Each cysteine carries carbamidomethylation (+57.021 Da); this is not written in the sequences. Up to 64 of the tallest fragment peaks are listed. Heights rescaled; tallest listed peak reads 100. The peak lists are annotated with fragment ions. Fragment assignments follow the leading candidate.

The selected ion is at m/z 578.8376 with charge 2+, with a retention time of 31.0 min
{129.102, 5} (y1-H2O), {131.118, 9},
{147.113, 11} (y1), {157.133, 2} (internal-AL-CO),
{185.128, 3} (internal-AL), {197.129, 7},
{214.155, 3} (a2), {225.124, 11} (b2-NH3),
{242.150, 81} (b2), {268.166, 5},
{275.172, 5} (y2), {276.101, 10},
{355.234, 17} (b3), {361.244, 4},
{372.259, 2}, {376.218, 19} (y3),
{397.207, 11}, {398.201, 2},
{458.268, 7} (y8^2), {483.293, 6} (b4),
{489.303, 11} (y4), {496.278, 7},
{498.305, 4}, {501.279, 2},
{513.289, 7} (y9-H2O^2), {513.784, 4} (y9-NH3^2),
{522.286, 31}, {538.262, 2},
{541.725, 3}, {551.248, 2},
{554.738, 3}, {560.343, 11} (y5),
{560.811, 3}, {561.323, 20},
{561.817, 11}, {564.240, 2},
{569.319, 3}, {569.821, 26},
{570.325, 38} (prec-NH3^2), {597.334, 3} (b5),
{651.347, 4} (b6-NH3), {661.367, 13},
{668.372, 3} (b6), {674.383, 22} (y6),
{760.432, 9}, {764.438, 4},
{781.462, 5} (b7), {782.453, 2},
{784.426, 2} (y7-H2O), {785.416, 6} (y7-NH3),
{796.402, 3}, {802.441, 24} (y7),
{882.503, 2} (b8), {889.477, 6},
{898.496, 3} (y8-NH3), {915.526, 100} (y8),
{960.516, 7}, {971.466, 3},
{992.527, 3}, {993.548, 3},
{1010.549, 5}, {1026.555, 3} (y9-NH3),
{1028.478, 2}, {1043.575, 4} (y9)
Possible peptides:
1) LQLQNALTQK: 99%
Mods: none
Monoisotopic mass: 1155.6612 Da
Intensity explained: 65%
Bonds covered: 9 of 9
Measured neutral mass: 1155.661 Da
Residues the ladder does not order: none

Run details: Recorded for this sample: run type: standard. Ion dissociation was performed by HCD. The sample consists of synthetic peptides.